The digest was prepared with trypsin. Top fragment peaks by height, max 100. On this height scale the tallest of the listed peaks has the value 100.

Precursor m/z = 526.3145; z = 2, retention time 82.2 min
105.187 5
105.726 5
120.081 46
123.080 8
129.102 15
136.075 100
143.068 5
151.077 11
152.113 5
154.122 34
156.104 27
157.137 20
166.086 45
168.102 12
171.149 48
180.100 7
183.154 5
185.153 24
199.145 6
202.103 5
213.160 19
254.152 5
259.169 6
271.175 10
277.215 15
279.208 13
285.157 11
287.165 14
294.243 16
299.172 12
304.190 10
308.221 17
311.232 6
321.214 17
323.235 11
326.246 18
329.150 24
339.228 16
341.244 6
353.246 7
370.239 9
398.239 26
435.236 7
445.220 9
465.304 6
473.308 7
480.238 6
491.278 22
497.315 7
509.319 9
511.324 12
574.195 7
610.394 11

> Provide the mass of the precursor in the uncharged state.
The neutral mass is 1050.614 Da, from (m/z − 1.00728) × 2.

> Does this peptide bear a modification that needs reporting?
None.

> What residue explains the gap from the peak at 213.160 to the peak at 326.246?
Gap 113.086: leucine or isoleucine (L/I), residue mass 113.084.

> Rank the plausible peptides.
LVLVNAIYF [almost certain]

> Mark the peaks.
166.086 = y1; 329.150 = y2; 213.160 = b2; 326.246 = b3; 610.394 = b6; 285.157 = internal VNA; 299.172 = internal NAI; 398.239 = internal LVNA; 120.081 = immonium F; 136.075 = immonium Y

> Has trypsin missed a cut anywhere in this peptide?
Zero.